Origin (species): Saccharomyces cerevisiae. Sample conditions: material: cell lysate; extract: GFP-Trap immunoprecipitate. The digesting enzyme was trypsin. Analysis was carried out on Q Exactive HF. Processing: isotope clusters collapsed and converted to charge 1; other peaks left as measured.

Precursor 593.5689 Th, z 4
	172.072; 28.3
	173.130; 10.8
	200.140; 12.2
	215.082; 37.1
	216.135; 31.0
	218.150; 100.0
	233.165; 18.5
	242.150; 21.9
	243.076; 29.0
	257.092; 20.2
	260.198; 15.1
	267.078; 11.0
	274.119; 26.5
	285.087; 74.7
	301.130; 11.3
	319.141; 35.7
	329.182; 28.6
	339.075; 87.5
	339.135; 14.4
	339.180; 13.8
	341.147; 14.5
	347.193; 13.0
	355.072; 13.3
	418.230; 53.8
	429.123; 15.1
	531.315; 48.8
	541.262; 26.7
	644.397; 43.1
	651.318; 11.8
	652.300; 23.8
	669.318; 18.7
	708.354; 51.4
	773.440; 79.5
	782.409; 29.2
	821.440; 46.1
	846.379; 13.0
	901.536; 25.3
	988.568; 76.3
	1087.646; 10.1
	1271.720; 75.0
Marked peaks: [(218.150, "y2"), (347.193, "y3"), (418.230, "y4"), (531.315, "y5"), (644.397, "y6"), (773.440, "y7"), (901.536, "y8"), (988.568, "y9"), (1087.646, "y10"), (1271.720, "y12"), (172.072, "b2"), (319.141, "b3"), (200.140, "y2-H2O"), (329.182, "y3-H2O"), (301.130, "b3-H2O"), (216.135, "internal SK"), (242.150, "internal IQ"), (341.147, "internal KDD[Dehydrated]")]
Possible peptides:
* NGFIQSLKDD[Dehydrated]PSVSKEILAEAK, probability 0.35
* NGFIQSLKD[Dehydrated]DPSVSKEILAEAK, probability 0.35
* NGFIQS[Dehydrated]LKDDPSVSKEILAEAK, probability 0.15
Same sequence; the site is what is uncertain.
Protein: Immunoglobulin G-binding protein A (spa, P38507)
Organism: Staphylococcus aureus
Observed mass: 2370.246 Da